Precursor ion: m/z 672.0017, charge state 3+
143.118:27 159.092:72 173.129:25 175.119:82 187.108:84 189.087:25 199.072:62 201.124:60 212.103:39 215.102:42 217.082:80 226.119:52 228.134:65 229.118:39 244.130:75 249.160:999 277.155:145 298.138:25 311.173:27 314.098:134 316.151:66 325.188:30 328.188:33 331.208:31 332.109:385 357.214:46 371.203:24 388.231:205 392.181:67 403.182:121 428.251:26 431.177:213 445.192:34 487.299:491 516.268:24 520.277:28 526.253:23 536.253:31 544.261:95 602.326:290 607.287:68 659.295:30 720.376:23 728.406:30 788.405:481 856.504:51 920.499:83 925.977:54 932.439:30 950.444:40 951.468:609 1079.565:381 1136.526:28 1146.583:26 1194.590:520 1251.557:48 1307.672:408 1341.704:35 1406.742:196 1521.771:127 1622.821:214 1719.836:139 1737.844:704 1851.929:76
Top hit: YIDTDVLDKYWDVGGVR
Probability correct: 99%
Alternatives: none found
Modified residues: none | Chemical formula: C92H136N22O29 | Precursor error: -0.5 ppm | Matched intensity: 87% | Backbone bonds with an ion: 15 of 16 | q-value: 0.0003 | Precursor neutral mass: 2012.983 Da
Fragment assignments:
143.118 27 unknown
159.092 72 imm(W)
173.129 25 unknown
175.119 82 y1
187.108 84 int. DV-CO
189.087 25 int. DT-CO
199.072 62 int. DT-H2O
201.124 60 int. ID-CO
212.103 39 unknown
215.102 42 int. DV
217.082 80 int. DT
226.119 52 unknown
228.134 65 unknown
229.118 39 int. ID
244.130 75 int. DK
249.160 999 a2
277.155 145 b2
298.138 25 int. TDV-H2O
311.173 27 unknown
314.098 134 int. DTD-H2O
316.151 66 int. TDV
325.188 30 unknown
328.188 33 int. DVL
331.208 31 y3
332.109 385 int. DTD
357.214 46 int. LDK
371.203 24 y4-NH3
388.231 205 y4
392.181 67 b3
403.182 121 unknown
428.251 26 unknown
431.177 213 int. DTDV
445.192 34 int. IDTD
487.299 491 y5
516.268 24 unknown
520.277 28 int. LDKY
526.253 23 unknown
536.253 31 unknown
544.261 95 unknown
602.326 290 y6
607.287 68 unknown
659.295 30 unknown
720.376 23 unknown
728.406 30 unknown
788.405 481 y7
856.504 51 unknown
920.499 83 unknown
925.977 54 y16²⁺
932.439 30 unknown
950.444 40 unknown
951.468 609 y8
1079.565 381 y9
1136.526 28 unknown
1146.583 26 unknown
1194.590 520 y10
1251.557 48 unknown
1307.672 408 y11
1341.704 35 unknown
1406.742 196 y12
1521.771 127 y13
1622.821 214 y14
1719.836 139 y15-H2O
1737.844 704 y15
1851.929 76 unknown

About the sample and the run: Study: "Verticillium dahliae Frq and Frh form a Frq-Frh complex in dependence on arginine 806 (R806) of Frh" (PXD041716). The sample was prepared from Verticillium dahliae JR2. Experimental condition: strain: JR2; material: mycelium; medium: simulated xylem medium; time: 2 days; extract: GFP pull-down eluate. Protein cleavage by trypsin. Tandem mass spectra were obtained on Q Exactive HF. Fragments with a clear isotope pattern were recalculated as singly charged ions.